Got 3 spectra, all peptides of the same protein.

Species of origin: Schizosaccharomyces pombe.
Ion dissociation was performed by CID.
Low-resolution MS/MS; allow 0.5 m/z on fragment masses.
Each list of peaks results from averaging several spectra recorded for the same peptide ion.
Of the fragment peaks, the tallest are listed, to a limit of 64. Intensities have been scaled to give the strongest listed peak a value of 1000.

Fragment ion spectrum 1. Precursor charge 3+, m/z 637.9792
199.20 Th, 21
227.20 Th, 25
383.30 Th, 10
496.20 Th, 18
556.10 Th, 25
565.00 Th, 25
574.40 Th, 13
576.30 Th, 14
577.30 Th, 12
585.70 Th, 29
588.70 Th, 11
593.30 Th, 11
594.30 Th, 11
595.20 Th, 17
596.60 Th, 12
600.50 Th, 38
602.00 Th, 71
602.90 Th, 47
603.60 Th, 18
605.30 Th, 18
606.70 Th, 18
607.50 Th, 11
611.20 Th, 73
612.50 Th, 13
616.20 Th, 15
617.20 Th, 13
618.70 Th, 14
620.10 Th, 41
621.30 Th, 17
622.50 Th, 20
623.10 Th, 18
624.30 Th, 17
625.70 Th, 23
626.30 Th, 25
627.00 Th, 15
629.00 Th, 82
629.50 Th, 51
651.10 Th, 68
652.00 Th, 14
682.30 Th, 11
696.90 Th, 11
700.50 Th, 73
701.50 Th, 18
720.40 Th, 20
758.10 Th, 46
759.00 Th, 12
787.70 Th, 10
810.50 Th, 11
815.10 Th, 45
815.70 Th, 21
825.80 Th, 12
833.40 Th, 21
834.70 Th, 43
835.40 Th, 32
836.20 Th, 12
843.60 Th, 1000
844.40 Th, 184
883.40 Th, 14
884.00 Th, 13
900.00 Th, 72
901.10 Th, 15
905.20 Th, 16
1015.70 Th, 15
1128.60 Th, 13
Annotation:
  565.00 y9²⁺
  622.50 y10²⁺ +D
  758.10 y13²⁺ +DVG
  815.10 y14²⁺ +N
  843.60 y15²⁺ +G
  900.00 y16²⁺ +L
  600.50 y16³⁺
  227.20 b2 +LL
  199.20 a2
Best hit: LLGNDVGDSEC(cam)QQIHVK
Confidence in the match: near certain, 99%

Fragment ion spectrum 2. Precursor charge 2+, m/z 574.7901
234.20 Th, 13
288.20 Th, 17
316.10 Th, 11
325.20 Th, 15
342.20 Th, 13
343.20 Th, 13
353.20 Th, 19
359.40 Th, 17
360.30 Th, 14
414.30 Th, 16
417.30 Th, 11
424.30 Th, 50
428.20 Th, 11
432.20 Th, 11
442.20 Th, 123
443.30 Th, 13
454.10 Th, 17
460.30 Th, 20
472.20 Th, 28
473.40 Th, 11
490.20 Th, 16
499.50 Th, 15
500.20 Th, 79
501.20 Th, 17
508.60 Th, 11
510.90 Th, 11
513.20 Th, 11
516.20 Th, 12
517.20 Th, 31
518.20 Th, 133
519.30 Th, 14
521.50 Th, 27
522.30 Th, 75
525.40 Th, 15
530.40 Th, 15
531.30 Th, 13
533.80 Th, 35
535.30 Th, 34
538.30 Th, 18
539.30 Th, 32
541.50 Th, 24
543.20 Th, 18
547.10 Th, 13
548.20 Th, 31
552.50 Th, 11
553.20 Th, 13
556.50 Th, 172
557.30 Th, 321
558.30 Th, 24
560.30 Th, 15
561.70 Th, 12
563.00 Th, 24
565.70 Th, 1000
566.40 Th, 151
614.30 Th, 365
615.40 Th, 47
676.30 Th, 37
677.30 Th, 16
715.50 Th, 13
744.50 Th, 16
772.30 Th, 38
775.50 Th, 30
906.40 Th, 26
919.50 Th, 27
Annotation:
  460.30 y4
  614.30 y6 +PG
  919.50 y9 +M(ox)GT
  535.30 b5
  442.20 y4-H2O
  500.20 y5-NH3
  518.20 b5-NH3
  565.70 precursor-H2O²⁺
  443.30 y4-H2O iso1
  501.20 y5-NH3 iso1
  519.30 b5-NH3 iso1
  615.40 y6 iso1
Best hit: QTM(ox)GTPGTALR
Confidence in the match: near certain, 99%

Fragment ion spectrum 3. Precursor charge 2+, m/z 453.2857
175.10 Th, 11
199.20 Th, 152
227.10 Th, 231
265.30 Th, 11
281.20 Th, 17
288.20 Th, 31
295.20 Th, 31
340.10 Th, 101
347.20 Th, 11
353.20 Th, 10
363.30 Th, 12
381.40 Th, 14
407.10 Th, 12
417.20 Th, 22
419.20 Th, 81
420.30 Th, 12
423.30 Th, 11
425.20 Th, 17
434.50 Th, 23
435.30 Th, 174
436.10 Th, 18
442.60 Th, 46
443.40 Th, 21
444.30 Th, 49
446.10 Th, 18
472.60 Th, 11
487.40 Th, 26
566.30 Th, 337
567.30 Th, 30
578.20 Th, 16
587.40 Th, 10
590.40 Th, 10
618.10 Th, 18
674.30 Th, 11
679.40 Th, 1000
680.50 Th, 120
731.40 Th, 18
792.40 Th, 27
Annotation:
  175.10 y1 +R
  288.20 y2 +I
  419.20 y3 +M
  566.30 y4 +F
  679.40 y5 +L
  792.40 y6 +L
  227.10 b2 +LL
  487.40 b4 +LF
  199.20 a2
  340.10 b3 or y5²⁺
  444.30 precursor-H2O²⁺
  420.30 y3 iso1
  567.30 y4 iso1
  680.50 y5 iso1
Best hit: LLLFMIR
Confidence in the match: near certain, 99%

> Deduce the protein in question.
Probable DNA-directed RNA polymerase I subunit RPA2 (rpa2, Q9P7X8).

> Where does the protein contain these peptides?
LLLFMIR (348-354), QTMGTPGTALR (709-719), LLGNDVGDSECQQIHVK (873-889).

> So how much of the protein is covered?
35 of 1174 residues (3%).